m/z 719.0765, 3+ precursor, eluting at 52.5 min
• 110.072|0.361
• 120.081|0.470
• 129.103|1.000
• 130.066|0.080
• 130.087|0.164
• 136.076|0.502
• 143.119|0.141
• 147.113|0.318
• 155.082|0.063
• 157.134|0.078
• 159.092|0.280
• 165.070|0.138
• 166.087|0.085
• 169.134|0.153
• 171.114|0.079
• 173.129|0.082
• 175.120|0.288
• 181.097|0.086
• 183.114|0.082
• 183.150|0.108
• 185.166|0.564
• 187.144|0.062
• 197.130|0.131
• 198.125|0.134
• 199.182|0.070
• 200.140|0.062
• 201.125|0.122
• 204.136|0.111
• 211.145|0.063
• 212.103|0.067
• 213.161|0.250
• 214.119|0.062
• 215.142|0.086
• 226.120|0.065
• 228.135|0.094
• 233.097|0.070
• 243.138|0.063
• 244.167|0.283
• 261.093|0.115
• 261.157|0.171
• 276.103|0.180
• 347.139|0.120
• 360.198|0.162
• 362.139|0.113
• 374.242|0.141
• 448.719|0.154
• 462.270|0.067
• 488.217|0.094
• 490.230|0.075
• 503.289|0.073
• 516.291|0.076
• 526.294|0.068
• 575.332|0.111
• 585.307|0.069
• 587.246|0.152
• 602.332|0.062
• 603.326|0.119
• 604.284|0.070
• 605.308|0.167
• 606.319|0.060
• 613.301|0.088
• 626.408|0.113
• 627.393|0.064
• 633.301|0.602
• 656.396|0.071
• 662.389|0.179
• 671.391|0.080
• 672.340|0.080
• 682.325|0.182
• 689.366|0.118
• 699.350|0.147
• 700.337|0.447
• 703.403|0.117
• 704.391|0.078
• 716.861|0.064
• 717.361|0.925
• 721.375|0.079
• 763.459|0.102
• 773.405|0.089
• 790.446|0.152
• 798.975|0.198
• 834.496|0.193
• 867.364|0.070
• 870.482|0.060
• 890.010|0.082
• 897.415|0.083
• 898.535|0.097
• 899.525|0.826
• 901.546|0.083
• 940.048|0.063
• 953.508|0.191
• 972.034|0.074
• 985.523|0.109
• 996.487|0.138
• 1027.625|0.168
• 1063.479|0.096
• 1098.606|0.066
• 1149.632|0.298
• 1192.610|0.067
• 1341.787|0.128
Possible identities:
1. LVM[Oxidation]QAAALSNLKPVSLELGGK (0.99)
Molecular formula: C95H167N25O29S | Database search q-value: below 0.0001 | Protein: Aldehyde dehydrogenase 1 (LOC123071905, D8L9J1) | Order taken from the database: L1-V2, A7-L8, S9-L11, P13-V14, S15-L16
Interpreted peaks: y1-H2O at 129.103; y9 at 899.525; a2 at 185.166; y1 at 147.113; b2 at 213.161; y16++ at 798.975; y17++ at 834.496; y13-H2O++ at 662.389; y3 at 261.157; y10 at 1027.625; y1-NH3 at 130.087; b3 at 360.198; y4 at 374.242; y13 at 1341.787; int(M[Oxidation]QA) at 347.139; y7 at 703.403; y2 at 204.136; y15++ at 763.459; y18++ at 898.535; int(LGG) at 228.135; b6-NH3 at 613.301; y18-NH3++ at 890.010; y13++ at 671.391; y19++ at 972.034; y5 at 503.289; int(PVSLE) at 526.294; y19-CH4SO++ at 940.048; y5-H2O++ at 243.138; int(AAA) at 214.119

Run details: The protease used was trypsin. Precursor fragmentation: HCD.